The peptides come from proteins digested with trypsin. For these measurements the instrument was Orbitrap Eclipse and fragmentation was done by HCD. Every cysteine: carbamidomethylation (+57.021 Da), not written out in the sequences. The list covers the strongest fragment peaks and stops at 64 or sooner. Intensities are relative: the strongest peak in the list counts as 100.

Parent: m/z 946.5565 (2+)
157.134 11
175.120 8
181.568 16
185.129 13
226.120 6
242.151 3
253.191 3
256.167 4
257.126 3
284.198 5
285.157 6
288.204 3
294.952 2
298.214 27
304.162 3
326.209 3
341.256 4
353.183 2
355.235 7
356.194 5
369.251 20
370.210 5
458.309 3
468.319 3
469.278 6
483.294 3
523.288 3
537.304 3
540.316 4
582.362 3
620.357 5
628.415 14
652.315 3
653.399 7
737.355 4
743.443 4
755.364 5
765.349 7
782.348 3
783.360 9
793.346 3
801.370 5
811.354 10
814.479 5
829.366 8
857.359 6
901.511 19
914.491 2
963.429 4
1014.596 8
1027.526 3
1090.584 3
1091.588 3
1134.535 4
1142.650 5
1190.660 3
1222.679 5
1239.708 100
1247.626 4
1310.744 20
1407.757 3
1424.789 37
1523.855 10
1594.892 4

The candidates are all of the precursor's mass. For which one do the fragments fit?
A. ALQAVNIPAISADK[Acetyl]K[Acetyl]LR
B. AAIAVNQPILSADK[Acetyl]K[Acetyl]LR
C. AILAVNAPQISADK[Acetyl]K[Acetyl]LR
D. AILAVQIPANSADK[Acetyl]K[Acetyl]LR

C, sequence AILAVNAPQISADK[Acetyl]K[Acetyl]LR.

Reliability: 90%
Peak assignments:
157.134 a2
175.120 y1
185.129 b2
226.120 int. PQ
242.151 int. QI
284.198 int. K[Acetyl]L
285.157 int. AVN
288.204 y2
298.214 b3
341.256 a4
356.194 int. AVNA
369.251 b4
458.309 y3
468.319 b5
582.362 b6
620.357 y10++
628.415 y4
653.399 b7
743.443 y5
814.479 y6
901.511 y7
1014.596 y8
1142.650 y9
1222.679 y10-NH3
1239.708 y10
1310.744 y11
1407.757 y12-NH3
1424.789 y12
1523.855 y13
1594.892 y14